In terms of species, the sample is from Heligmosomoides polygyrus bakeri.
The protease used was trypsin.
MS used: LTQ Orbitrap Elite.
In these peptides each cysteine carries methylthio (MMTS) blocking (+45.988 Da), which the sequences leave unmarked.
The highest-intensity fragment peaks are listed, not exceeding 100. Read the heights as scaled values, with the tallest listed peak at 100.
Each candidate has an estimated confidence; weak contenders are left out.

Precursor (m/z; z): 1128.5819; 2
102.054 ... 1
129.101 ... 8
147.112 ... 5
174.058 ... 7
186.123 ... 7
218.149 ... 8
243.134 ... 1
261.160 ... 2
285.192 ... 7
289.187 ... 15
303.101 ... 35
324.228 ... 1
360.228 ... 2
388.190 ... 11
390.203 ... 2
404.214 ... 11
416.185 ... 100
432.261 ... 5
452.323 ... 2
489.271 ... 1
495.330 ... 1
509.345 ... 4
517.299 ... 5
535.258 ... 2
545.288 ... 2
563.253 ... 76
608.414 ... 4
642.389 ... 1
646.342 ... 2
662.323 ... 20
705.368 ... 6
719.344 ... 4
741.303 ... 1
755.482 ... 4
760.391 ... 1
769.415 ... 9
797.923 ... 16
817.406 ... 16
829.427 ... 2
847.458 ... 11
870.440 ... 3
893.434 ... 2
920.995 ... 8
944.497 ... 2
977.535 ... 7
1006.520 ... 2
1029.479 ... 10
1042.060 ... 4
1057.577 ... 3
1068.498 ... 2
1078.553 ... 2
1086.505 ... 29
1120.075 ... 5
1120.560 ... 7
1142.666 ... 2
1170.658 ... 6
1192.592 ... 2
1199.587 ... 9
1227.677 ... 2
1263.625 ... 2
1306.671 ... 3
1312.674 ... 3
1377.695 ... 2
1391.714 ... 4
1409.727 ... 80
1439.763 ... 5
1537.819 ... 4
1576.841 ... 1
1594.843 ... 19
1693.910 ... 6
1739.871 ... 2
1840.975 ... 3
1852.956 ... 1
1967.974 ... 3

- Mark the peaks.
  102.05: immonium E
129.10: y1-H2O
147.11: y1
174.06: b1
186.12: internal-GK
218.15: y2
243.13: internal-EL
261.16: internal-LF
285.19: internal-VGK
289.19: y3
303.10: b2
324.23: internal-PLL
360.23: internal-LFV
388.19: a3
390.20: internal-ELF
404.21: y4
416.19: b3
432.26: internal-FVGK
452.32: internal-KPLL
489.27: internal-ELFV
517.30: y5
535.26: a4
563.25: b4
646.34: y6
662.32: b5
705.37: y14^2
719.34: b6
760.39: y7
769.42: y15^2
797.92: y16^2
817.41: y8
829.43: b7-H2O
847.46: y17^2
870.44: b16^2
921.00: y18^2
944.50: b8
977.54: y19^2
1029.48: y10
1042.06: y20^2
1057.58: b9
1068.50: y11-H2O
1086.51: y11
1120.08: p-NH3^2
1142.67: a10
1170.66: b10
1199.59: y12
1227.68: b11
1312.67: y13
1391.71: y14-H2O
1409.73: y14
1439.76: b13
1537.82: y15
1576.84: y16-H2O
1594.84: y16
1693.91: y17
1739.87: b16
1840.98: y18
1852.96: b17
1967.97: b18

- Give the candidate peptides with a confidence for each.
  [Acetyl]-MELFVGKPLLGPDGNEIDAAK
ID confidence: 0.99

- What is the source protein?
  Thioredoxin domain-containing protein (HPBE_LOCUS18691, A0A183G9Q9), residues 1 to 21.

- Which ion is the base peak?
  m/z: 416.185 | Ion: b3 | Description: the first 3 residues (MEL), charge 1+